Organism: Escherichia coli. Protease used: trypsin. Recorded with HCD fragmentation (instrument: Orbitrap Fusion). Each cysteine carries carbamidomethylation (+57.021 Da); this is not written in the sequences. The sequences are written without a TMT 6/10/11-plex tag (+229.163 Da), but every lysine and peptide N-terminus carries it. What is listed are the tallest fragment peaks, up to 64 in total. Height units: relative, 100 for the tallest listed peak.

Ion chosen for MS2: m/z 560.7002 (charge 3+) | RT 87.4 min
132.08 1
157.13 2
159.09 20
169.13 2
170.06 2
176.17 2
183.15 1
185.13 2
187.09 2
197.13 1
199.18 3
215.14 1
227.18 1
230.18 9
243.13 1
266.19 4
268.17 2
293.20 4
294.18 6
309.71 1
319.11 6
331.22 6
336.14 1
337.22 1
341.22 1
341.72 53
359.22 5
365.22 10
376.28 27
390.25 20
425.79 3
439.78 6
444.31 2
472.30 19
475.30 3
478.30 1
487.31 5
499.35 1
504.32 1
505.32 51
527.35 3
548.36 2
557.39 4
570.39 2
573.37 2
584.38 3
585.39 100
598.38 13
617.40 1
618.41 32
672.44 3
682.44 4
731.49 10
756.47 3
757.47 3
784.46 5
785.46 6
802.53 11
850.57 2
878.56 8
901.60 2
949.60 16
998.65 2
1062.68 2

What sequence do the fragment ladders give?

Precursor at m/z 560.7002 and 3+, hence neutral mass 1679.079 Da.

The y ions, taken from the C-terminus, build up from water plus a proton (19.018):
y1 376.28: +357.26 = K(+229.16)
y2 505.32: +129.04 = E
y3 618.41: +113.09 = L/I
y4 731.49: +113.08 = L/I
y5 802.53: +71.04 = A
y6 901.60: +99.07 = V
y7 998.65: +97.05 = P
Subtract the last y ion from the whole peptide (MH+): 681.44 = a gap, left open

b ladder from the N-terminus, baseline proton = 1.007:
b1 359.22: +358.21 = E with the terminal +229.16
b2 472.30: +113.08 = L/I
b3 585.39: +113.09 = L/I
b4 682.44: +97.05 = P
b6 878.56: +196.12 = a mass that would fit P + V
b7 949.60: +71.04 = A
b8 1062.68: +113.08 = L/I
Step from the final b ion to the whole peptide (MH+ - H2O): 599.40 = a gap, left open

So the match is ELLPPVALLEK, and its mass works out to 1679.064 Da. The mass differences alone cannot distinguish L from I.

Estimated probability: 99%
Peak identities: [(376.28, "y1 +K"), (505.32, "y2 +E"), (618.41, "y3 +L"), (309.71, "y3(2+)"), (731.49, "y4 +L"), (802.53, "y5 +A"), (901.60, "y6 +V"), (998.65, "y7 +P"), (548.36, "y8(2+) +P"), (359.22, "b1 +E"), (472.30, "b2 +L"), (585.39, "b3 +L"), (682.44, "b4 +P"), (878.56, "b6 +PV"), (949.60, "b7 +A"), (1062.68, "b8 +L"), (487.31, "y2-H2O"), (331.22, "a1"), (444.31, "a2"), (557.39, "a3"), (850.57, "a6"), (157.13, "AL-CO internal"), (169.13, "PV-CO internal"), (185.13, "AL internal"), (197.13, "PV internal"), (199.18, "LL-CO internal"), (215.14, "LE-CO internal"), (227.18, "LL internal"), (243.13, "LE internal"), (268.17, "PVA internal"), (294.18, "PPV internal"), (365.22, "PPVA internal")]